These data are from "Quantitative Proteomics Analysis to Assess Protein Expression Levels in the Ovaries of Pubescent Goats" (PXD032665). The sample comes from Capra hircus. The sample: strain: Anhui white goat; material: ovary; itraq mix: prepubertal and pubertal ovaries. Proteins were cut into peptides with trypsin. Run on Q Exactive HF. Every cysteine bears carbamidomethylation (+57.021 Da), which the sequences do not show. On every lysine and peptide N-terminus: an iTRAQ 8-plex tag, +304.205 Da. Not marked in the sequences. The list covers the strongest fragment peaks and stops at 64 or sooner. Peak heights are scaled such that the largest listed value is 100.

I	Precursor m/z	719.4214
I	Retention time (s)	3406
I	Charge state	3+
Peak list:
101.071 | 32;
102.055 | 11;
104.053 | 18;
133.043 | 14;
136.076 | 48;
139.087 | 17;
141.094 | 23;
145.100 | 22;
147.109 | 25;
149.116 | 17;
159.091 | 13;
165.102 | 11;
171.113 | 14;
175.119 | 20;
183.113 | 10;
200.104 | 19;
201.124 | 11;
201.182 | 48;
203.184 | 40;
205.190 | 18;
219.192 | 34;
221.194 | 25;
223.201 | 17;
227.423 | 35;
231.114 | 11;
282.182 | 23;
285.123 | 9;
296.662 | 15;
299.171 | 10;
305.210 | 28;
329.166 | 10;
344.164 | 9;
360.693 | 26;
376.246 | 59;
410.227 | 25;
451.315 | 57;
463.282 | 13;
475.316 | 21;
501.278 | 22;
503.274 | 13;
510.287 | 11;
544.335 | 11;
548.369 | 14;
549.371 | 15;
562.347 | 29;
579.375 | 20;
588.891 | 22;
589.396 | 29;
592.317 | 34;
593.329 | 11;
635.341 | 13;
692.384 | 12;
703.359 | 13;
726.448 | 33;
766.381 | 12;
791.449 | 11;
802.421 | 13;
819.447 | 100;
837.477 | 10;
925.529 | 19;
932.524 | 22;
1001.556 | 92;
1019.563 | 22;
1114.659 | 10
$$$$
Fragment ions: 451.315 is y1 +K | 579.375 is y2 +Q | 726.448 is y3 +F | 925.529 is y5 +AQ | 376.246 is b1 +A | 463.282 is b2 +S | 592.317 is b3 +E | 819.447 is b5 +QV | 932.524 is b6 +L | 1019.563 is b7 +S | 562.347 is y2-NH3 | 837.477 is y4-NH3 | 703.359 is b4-NH3 | 802.421 is b5-NH3 | 1001.556 is b7-H2O | 1114.659 is b8-H2O | 791.449 is a5 | 299.171 is internal VAQ | 101.071 is immonium Q | 102.055 is immonium E | 305.210 is tag ion
Best candidate: ASEQVLSLVAQFQK 99%
Molecular formula: C83[13C]14H162N24[15N]2O28
Calculated mass: 2155.2462 Da
Precursor mass error: -1.8 ppm
Intensity explained: 43%
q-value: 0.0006
Precursor neutral mass: 2155.242 Da